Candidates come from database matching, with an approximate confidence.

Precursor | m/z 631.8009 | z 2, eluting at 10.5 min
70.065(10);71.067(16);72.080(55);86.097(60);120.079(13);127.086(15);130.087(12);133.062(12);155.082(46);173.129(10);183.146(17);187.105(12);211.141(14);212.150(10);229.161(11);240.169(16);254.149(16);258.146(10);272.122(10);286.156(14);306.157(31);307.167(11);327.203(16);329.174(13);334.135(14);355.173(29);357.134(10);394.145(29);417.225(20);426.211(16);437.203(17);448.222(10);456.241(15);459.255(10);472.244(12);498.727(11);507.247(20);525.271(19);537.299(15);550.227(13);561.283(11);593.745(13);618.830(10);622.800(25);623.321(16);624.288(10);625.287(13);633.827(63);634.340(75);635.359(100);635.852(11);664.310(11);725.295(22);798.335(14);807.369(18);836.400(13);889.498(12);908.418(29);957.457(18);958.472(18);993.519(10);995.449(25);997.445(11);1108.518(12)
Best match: GPLSTSGIEDMR [0.99]
Formula: C51H87N15O20S
Calculated monoisotopic mass: 1261.5973 Da
Mass error: -7.9 ppm
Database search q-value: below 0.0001
Explained peaks:
306.157 → y(2)
550.227 → y(4)
807.369 → y(7)
908.418 → y(8)
995.449 → y(9)
1108.518 → y(10)
155.082 → b(2)
456.241 → b(5)
957.457 → b(10)
525.271 → b(6)-H2O
127.086 → a(2)
240.169 → a(3)
622.800 → prec-H2O^2
258.146 → internal SGI
70.065 → immonium P
86.097 → immonium L/I

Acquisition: Organism: Pseudomonas putida KT2440. The peptides result from digestion with trypsin. The measurements were made on 6550 iFunnel Q-TOF LC/MS.